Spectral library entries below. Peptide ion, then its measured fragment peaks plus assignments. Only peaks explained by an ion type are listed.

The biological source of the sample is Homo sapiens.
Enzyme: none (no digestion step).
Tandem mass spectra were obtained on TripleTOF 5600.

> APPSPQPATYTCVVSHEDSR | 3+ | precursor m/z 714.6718
136.077 8 Y immonium
141.104 48 a2
169.098 35 b2
226.120 41 internal PQ
252.137 9 internal PAT-H2O
262.152 79 y2
270.148 13 internal PAT
282.147 11 internal PPS
313.146 7 y5-H2O^2+
353.181 18 b4
410.204 15 internal PSPQ
469.166 9 internal SHED
506.226 9 y4
507.261 17 internal PPSPQ
578.305 8 b6
643.285 21 y5
690.999 14 y19^3+
730.308 34 y6
829.378 27 y7
829.405 16 b9-H2O
928.457 11 y8
1031.446 10 y9
1132.507 26 y10
1295.573 9 y11
1295.586 14 b13-H2O
1396.632 12 y12
1467.646 9 y13
1564.697 43 y14
1675.783 7 y15-NH3
1789.826 46 y16
1876.818 12 y17
1973.910 100 y18
Confidence: confident

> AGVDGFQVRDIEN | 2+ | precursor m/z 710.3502
129.111 47 R immonium
244.095 32 y2-H2O
343.164 27 b4
547.260 29 b6
646.306 52 y5
646.328 48 y11^2+
728.353 33 y6-NH3
745.386 51 y6
856.444 34 y7-NH3
873.439 49 y7
1020.519 27 y8
1045.503 49 b10
1060.506 41 y9-NH3
1077.533 100 y9
1158.596 66 b11
1175.519 30 y10-NH3
1192.562 85 y10
1419.674 60 parent
Confidence: confident

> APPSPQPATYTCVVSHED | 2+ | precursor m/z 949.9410
110.073 34 H immonium
141.106 32 a2
169.097 39 b2
266.149 37 b3
270.146 20 internal PAT
335.182 31 b4-H2O
353.183 36 b4
400.142 25 y3
487.182 35 y4
578.288 22 b6
578.299 35 internal PSPQPA
1052.445 18 y9
1214.571 27 b12
1303.563 20 y12-H2O
1313.634 28 b13
1321.569 62 y12
1730.794 22 y16
1827.820 63 y17
1898.839 100 parent
Confidence: confident

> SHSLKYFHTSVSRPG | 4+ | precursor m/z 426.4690
110.074 17 H immonium
120.082 8 F immonium
136.077 10 Y immonium
173.087 3 y2
197.111 2 a2
225.098 14 b2
294.117 5 b3-H2O
312.127 6 b3
329.197 3 y3
407.213 5 b4-H2O
416.224 16 y4
500.761 4 b8^2+
515.295 7 y5
602.328 11 y6
679.338 4 b12-NH3^2+
703.368 7 y7
822.425 9 y8-H2O
840.430 2 y8
1000.486 3 b8
1702.878 100 parent
Confidence: confident